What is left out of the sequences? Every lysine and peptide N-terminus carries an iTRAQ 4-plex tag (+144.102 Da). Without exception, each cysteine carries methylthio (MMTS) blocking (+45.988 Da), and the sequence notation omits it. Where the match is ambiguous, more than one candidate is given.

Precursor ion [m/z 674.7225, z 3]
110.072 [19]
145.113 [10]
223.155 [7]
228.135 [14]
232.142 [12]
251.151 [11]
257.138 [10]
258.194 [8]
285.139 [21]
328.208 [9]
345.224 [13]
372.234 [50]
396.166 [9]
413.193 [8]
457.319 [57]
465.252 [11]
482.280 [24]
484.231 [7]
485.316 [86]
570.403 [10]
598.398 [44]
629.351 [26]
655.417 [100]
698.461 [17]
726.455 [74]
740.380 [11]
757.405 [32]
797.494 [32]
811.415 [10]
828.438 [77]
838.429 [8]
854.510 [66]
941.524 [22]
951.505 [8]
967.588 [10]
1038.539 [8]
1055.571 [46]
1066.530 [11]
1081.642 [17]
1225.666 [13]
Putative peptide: IGGLLGAAGINIAQFHLGR
Probability: 0.99
Chemical formula: C89[13C]3H152N27[15N]O23
Calculated monoisotopic mass: 2021.1656 Da
Error: -9.9 ppm
Explained intensity: 90%
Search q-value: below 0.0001
Source protein: D-3-phosphoglycerate dehydrogenase (DN052_02495, A0A2W1K4Z2)
Position in protein: 470-488
Stretches of unproven order: G18-R19
Fragment matches:
mz,ion
110.072,H immonium
223.155,int(HL-CO)
232.142,y2
251.151,int(HL)
258.194,b1
345.224,y3
372.234,b3
413.193,int(QFH)
457.319,a4
465.252,y4-NH3
482.280,y4
485.316,b4
570.403,a5
598.398,b5
629.351,y5
655.417,b6
698.461,a7
726.455,b7
740.380,y6-NH3
757.405,y6
797.494,b8
811.415,y7-NH3
828.438,y7
854.510,b9
941.524,y8
967.588,b10
1038.539,y9-NH3
1055.571,y9
1081.642,b11
1225.666,y11

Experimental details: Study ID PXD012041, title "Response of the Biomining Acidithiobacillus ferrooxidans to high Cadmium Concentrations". Taxon: Acidithiobacillus ferrooxidans ATCC 53993. Cells washed, sonicated; proteins precipitated, reduced (TCEP), alkylated (MMTS), trypsin-digested, iTRAQ 4-plex labelled (114 control, 115 adapted 100 mM CdSO4, 116 75 mM CdSO4 shock), pooled; nanoLC C18 250 min gradient, TripleTOF 5600 IDA. Recorded for this sample: strain: ATCC 53993; material: cells; itraq mix: control (114), adapted to 100 mM CdSO4 (115), 60 min shock in 75 mM CdSO4 (116). Digestion was done with trypsin. Instrument | TripleTOF 5600.